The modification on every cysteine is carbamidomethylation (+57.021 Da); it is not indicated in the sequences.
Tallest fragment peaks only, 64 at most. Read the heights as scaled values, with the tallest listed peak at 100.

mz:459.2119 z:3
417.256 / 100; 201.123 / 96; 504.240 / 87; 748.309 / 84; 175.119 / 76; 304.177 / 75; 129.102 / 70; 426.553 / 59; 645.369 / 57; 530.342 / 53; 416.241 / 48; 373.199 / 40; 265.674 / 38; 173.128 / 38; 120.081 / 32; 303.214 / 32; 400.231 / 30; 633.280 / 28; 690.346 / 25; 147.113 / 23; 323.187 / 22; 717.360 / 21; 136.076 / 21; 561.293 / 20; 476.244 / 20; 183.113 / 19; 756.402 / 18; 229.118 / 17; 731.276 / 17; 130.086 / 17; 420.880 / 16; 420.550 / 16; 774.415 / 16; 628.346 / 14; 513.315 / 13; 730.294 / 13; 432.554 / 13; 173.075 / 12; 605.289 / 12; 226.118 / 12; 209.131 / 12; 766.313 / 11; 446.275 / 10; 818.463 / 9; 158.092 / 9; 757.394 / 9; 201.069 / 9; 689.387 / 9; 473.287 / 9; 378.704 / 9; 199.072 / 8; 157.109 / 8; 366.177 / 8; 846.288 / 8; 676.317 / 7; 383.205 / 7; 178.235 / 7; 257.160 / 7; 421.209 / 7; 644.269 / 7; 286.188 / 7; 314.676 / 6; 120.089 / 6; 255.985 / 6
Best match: RFS(ph)MEDLNKR [0.99]
Formula: C54H91N18O20PS; Theoretical neutral mass: 1374.6115 Da; Precursor mass error: +1.7 ppm; Intensity explained: 66%; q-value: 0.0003; Protein match: Cyclin-dependent kinase 18 (Cdk18, Q04899); Location: 64-73; Organism: Mus musculus; Order not fixed by the main ion series: R1-F2, S3-M4
Annotated peaks: imm(F) (120.081), y1-H2O (157.109), y1-NH3 (158.092), y1 (175.119), internal DL-CO (201.123), y3 2+ (209.131), internal DL (229.118), y4-NH3 2+ (257.160), y4 2+ (265.674), y2-NH3 (286.188), y2 (303.214), b2 (304.177), y5-NH3 2+ (314.676), y5 2+ (323.187), b3-H3PO4 (373.199), y6-H2O 2+ (378.704), y3-NH3 (400.231), y3 (417.256), prec-H3PO4 3+ (426.553), b4-H3PO4 (504.240), y4-NH3 (513.315), y4 (530.342), y5-NH3 (628.346), b5-H3PO4 (633.280), y5 (645.369), b6-H3PO4 (748.309), y6-H2O (756.402), y6-NH3 (757.394), y6 (774.415), b6 (846.288)

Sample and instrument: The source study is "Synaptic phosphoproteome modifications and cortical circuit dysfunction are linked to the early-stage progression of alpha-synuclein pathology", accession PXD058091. This one is from Mus musculus. Sample conditions: strain: C57; material: sensorimotor cortex homogenate; treatment: alpha-synuclein preformed fibrils; time: 3 months post-injection; extract: phosphopeptide enrichment (PolyMAC). The protein sample was treated with trypsin for digestion. Spectra from Orbitrap Fusion Lumos, fragmentation method HCD.